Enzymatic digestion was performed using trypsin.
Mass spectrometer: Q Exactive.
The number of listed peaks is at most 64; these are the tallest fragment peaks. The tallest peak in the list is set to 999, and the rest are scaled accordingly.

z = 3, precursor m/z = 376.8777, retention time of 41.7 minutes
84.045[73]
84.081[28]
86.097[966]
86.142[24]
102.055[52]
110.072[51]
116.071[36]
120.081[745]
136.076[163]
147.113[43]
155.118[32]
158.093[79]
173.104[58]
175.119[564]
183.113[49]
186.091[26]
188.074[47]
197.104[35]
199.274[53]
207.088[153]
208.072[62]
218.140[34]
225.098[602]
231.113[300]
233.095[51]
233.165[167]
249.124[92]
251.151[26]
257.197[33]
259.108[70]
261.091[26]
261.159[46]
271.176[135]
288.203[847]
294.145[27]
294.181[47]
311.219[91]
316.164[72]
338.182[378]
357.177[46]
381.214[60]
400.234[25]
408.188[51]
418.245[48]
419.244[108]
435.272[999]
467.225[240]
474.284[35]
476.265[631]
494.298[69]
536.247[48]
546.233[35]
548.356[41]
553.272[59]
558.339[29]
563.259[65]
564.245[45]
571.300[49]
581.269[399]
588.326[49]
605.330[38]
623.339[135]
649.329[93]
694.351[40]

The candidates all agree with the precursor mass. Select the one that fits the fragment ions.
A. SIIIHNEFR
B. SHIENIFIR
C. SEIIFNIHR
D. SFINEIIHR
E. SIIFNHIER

B = SHIENIFIR.

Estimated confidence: 99%
Matched peaks:
* 435.272 = y3
* 86.097 = immonium L/I
* 288.203 = y2
* 120.081 = immonium F
* 225.098 = b2
* 175.119 = y1
* 581.269 = b5
* 338.182 = b3
* 467.225 = b4
* 233.165 = int(IF-CO)
* 207.088 = b2-H2O
* 271.176 = y2-NH3
* 158.093 = y1-NH3
* 84.045 = immonium E-H2O
* 563.259 = b5-H2O
* 553.272 = a5
* 102.055 = immonium E
* 110.072 = immonium H
* 418.245 = y3-NH3
* 261.159 = int(IF)
* 357.177 = int(IEN)
* 564.245 = b5-NH3
* 548.356 = y4
* 694.351 = b6
* 197.104 = a2
* 218.140 = y3^2
* 251.151 = int(HI)